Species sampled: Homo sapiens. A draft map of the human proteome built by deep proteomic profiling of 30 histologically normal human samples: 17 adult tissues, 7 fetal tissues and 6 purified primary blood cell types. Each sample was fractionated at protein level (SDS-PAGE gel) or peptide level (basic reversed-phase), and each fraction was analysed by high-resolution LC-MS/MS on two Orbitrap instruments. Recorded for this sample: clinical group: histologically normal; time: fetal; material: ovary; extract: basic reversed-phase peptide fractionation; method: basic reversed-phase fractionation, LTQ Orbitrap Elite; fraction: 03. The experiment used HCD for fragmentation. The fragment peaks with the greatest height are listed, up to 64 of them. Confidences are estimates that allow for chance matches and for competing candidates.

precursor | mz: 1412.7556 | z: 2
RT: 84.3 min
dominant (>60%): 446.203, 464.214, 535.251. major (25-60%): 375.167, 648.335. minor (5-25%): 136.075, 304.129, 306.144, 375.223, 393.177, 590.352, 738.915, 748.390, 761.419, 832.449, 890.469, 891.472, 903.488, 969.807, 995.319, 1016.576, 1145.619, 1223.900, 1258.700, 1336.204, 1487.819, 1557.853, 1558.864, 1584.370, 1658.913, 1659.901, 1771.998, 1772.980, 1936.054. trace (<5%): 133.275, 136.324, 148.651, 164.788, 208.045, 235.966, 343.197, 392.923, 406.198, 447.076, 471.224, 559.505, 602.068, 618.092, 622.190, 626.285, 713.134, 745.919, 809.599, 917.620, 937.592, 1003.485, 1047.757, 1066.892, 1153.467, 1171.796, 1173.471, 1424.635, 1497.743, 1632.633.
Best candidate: (+43.01)-VYSAAILEYLTAEVLELAGNASKDLK, probability 99%
Chemical formula: C127H206N30O42 | Mass error: +2.1 ppm | Stretches of unproven order: V1-Y2, A12-V14, G19-A21, S22-K23, D24-K26
Peaks accounted for:
ion	m/z
y3	375.223
y5	590.352
y8	832.449
y9	903.488
y10	1016.576
y11	1145.619
y12	1258.700
y15	1557.853
y16	1658.913
y17	1771.998
b2	306.144
b3	393.177
b4	464.214
b5	535.251
b6	648.335
b7	761.419
b8	890.469
b3-18	375.167
b4-18	446.203
int SAAI	343.197
int LEY	406.198
Y immonium	136.075
b8 13C	891.472
y15 13C	1558.864